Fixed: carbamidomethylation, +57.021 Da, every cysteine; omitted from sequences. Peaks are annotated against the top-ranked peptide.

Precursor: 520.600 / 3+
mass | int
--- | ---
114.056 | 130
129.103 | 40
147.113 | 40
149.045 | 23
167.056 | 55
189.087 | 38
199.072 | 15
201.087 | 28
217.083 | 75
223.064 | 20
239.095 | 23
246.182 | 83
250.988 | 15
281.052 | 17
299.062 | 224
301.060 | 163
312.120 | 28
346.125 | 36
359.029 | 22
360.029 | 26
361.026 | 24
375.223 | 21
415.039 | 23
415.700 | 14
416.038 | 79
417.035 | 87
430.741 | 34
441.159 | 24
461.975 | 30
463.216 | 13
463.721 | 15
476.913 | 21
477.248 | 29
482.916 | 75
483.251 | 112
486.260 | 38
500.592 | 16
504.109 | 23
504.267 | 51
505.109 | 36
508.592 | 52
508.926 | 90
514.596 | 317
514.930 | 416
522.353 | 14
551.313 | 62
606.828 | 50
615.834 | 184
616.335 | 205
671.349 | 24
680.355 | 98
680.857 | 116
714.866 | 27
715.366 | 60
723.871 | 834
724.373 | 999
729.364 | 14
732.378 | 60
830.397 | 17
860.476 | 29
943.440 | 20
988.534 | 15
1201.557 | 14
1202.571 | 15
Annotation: b1 114.056 | y1-18 129.103 | y1 147.113 | int. SE-28 189.087 | int. SE-18 199.072 | b2 201.087 | int. SE 217.083 | y2 246.182 | b3-18 312.120 | int. SEE 346.125 | y3 375.223 | y7^2 430.741 | b4-18 441.159 | b8-18^2 463.216 | b8-18^2 isotope 463.721 | y12^3 482.916 | y12^3 isotope 483.251 | y4-18 486.260 | y4 504.267 | parent-18^3 514.596 | parent-18^3 isotope 514.930 | y9^2 551.313 | y10-18^2 606.828 | y10^2 615.834 | y10^2 isotope 616.335 | y11-18^2 671.349 | y11^2 680.355 | y11^2 isotope 680.857 | y12-18^2 714.866 | y12^2 723.871 | y12^2 isotope 724.373 | y6 732.378 | y7 860.476 | b8 943.440 | y8 988.534
Interpretation: (+42.01)-ASEELQKDLEEVK
Reliability: near certain, 99%
Runners-up: none found
Modifications: acetylation on the N-terminus
Elemental formula: C66H110N16O27
Theoretical neutral mass: 1558.7726 Da
Organism: Homo sapiens
Measured neutral mass: 1558.778 Da
Order not fixed by the main ion series: none

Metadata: Sample species: Homo sapiens. Proteolytic enzyme: trypsin. MS2 fragmentation method: HCD.